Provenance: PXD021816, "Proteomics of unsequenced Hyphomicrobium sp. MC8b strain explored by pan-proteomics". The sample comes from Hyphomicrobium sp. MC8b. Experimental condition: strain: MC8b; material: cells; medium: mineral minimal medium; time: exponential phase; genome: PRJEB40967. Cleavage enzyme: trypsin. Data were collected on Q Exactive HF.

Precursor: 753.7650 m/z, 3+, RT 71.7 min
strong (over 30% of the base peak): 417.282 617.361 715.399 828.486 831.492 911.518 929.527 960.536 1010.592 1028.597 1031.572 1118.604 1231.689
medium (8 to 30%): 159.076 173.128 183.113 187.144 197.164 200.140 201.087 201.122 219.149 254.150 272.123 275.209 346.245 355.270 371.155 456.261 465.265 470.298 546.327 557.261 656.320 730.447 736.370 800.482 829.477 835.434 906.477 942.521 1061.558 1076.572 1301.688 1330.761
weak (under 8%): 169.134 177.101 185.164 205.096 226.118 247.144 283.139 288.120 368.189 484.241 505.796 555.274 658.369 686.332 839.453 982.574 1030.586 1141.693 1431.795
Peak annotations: nothing assigned
Candidate sequences: unknown